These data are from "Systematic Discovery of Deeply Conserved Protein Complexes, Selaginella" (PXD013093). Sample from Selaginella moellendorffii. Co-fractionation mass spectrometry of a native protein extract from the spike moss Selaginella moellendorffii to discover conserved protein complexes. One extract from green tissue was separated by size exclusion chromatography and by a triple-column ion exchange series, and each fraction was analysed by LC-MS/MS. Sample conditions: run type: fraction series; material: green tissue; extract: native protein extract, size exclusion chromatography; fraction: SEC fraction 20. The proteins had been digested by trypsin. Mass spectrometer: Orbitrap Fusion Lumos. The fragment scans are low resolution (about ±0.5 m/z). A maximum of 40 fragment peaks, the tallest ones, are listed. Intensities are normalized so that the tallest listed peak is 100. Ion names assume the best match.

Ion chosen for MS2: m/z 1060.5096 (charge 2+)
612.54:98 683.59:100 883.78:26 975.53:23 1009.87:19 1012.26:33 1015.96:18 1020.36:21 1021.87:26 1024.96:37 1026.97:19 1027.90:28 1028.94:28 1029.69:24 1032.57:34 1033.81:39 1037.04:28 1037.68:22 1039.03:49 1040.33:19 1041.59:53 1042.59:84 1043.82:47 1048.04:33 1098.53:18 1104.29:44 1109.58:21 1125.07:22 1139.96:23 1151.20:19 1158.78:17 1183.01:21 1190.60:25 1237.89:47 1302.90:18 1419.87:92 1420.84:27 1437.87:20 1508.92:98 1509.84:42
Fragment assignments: 612.54: y6+, 683.59: y7+, 883.78: y9+, 1139.96: y11+, 1109.58: b10+, 1237.89: b11+, 1437.87: b13+, 1508.92: b14+, 1419.87: b13-H2O+, 1509.84: b14+ isotope
Assignment: [Acetyl]-M[Oxidation]M[Oxidation]ASSVATQQQSLAPTPAAR
Match probability: 0.90
Runners-up: none in contention
Mods: acetylation on the N-terminus, oxidation on M1 and oxidation on M2; Cleavages seen: 5 of 19; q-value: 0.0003; Protein match: PRA1 family protein (SELMODRAFT_158468, D8SQ65); Protein positions: 1-20; Precursor neutral mass: 2119.005 Da